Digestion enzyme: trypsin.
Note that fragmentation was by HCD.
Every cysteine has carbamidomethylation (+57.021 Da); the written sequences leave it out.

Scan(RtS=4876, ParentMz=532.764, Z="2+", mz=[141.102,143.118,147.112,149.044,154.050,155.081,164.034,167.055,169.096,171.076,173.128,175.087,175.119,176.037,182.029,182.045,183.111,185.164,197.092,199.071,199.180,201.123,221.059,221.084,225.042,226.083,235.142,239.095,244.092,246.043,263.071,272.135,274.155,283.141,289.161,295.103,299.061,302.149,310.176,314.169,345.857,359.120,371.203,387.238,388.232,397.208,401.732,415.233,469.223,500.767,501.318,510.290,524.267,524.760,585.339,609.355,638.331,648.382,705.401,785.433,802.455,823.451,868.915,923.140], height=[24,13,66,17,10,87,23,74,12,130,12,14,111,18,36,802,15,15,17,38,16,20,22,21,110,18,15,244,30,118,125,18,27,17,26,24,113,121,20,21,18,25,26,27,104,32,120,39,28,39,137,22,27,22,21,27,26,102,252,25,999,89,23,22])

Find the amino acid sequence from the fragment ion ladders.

Charge 2+ and m/z 532.764 put the neutral mass of the precursor at 1063.513 Da.

Starting from water plus a proton (19.018), the y series reads from the C-terminus:
y1 175.119: +156.101 = R
y2 289.161: +114.042 = N
y3 388.232: +99.071 = V
y4 501.318: +113.086 = L/I
y5 648.382: +147.064 = F
y6 705.401: +57.019 = G
y7 802.455: +97.054 = P
Beyond the last y ion, up to the whole peptide (MH+): 262.07 = a gap that fits D + M(+15.99), or M + M (order open)

Putting the steps together: [262.07]PGFLVNR. This is not a full sequence. Each L may be isoleucine.

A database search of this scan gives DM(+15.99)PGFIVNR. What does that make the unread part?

The gap of 262.07 is DM(+15.99), calculated 262.062.
Whole peptide: calculated 1063.512 Da, measured 1063.513.

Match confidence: secure
Labelled peaks:
| m/z | ion |
|---|---|
| 155.08 | internal PG |
| 175.12 | y1+ |
| 199.07 | b2-CH4SO+ |
| 263.07 | b2+ |
| 272.14 | y2-NH3+ |
| 289.16 | y2+ |
| 302.15 | internal PGF |
| 371.20 | y3-NH3+ |
| 388.23 | y3+ |
| 401.73 | y7++ |
| 415.23 | internal PGFI |
| 500.77 | p-CH4SO++ |
| 501.32 | y4+ |
| 648.38 | y5+ |
| 705.40 | y6+ |
| 785.43 | y7-NH3+ |
| 802.46 | y7+ |